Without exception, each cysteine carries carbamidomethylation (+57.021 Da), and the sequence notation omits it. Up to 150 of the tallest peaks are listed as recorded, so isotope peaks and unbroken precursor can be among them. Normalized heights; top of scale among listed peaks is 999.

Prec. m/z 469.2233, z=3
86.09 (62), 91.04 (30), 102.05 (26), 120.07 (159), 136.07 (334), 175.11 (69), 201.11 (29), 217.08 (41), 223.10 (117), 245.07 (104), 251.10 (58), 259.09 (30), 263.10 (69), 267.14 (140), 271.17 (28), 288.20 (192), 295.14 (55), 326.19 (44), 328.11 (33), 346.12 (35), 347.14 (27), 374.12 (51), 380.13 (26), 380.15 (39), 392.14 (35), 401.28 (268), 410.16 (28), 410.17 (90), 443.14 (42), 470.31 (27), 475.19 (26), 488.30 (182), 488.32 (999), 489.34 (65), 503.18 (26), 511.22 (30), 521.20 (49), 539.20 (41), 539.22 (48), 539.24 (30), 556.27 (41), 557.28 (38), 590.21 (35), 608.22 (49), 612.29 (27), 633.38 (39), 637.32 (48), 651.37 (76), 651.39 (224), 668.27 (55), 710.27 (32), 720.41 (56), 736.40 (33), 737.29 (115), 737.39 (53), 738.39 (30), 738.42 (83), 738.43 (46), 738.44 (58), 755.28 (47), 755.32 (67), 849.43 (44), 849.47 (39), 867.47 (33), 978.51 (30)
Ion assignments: 217.08 (int ES), 295.14 (b2), 326.19 (y5++), 374.12 (int DEE), 392.14 (int FDE), 401.28 (y3), 410.17 (b3), 470.31 (y4-H2O), 488.32 (y4), 511.22 (a4), 521.20 (b4-H2O), 539.22 (b4), 556.27 (y9++), 633.38 (y5-H2O), 651.39 (y5), 668.27 (b5), 720.41 (y6-H2O), 737.29 (b6-H2O), 738.42 (y6), 755.28 (b6), 849.43 (y7-H2O), 867.47 (y7), 978.51 (y8-H2O)
Potential peptides:
1. FFDEESYSLLR [near certain]
Chemical formula: C65H92N14O21
Calculated mass: 1404.6561 Da
Error: -5.7 ppm
Cleavages seen: 7 of 10
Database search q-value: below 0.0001
Protein: Translocon-associated protein subunit delta (SSR4, P51571)
Protein's organism: Homo sapiens
Neutral mass: 1404.648 Da
Residues the ladder does not order: L9-R11

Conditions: The sample was obtained from Homo sapiens. Sample conditions: strain: TIG-120; material: dermal fibroblast cells. The peptides result from digestion with trypsin. Acquisition instrument: TripleTOF 5600.